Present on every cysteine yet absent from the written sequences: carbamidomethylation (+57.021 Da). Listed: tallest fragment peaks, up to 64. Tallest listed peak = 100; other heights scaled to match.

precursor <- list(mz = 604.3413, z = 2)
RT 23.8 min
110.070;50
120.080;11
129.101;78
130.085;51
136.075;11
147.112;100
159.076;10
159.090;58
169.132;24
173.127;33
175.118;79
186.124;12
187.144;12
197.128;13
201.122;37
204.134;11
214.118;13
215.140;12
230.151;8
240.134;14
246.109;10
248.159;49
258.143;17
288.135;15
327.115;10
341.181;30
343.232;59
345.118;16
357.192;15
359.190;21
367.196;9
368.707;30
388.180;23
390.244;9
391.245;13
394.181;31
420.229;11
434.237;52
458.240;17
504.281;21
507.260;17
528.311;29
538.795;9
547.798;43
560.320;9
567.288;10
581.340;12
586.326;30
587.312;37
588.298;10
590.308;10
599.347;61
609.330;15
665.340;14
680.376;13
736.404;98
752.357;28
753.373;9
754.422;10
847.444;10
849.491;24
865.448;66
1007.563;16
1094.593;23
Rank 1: LSGTIHAGQPVK - almost certain
Modified residues: none | Molecular formula: C53H90N16O16 | Monoisotopic mass: 1206.6721 Da | Precursor error: -3.3 ppm | Explained intensity: 64% | From protein: 116 kDa U5 small nuclear ribonucleoprotein component (EFTUD2, Q15029) | Protein positions: 497-508 | Cleavage: one end was not made by the enzyme
Matched peaks:
110.070: Imm-H
129.101: y1-H2O
130.085: y1-NH3
147.112: y1
159.076: internal GT
169.132: internal PV-CO
173.127: a2
187.144: internal TI-CO
197.128: internal PV
201.122: b2
215.140: internal TI
230.151: a3
240.134: b3-H2O
246.109: internal SGT
258.143: b3
341.181: b4-H2O
343.232: y3
359.190: b4
368.707: y7²⁺
394.181: internal HAGQ
504.281: y10²⁺
528.311: y5
538.795: y11-H2O²⁺
547.798: y11²⁺
581.340: a6
599.347: y6
609.330: b6
680.376: b7
736.404: y7
847.444: b9-H2O
849.491: y8
865.448: b9
1007.563: y10
1094.593: y11

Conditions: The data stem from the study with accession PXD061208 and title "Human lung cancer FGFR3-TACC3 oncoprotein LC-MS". Taxon: Homo sapiens. Experimental condition: strain: A549; material: cell lysate immunoprecipitate; extract: anti-FLAG immunoprecipitation. Digestion was done with trypsin. Spectra from Orbitrap Exploris 480, fragmentation method HCD.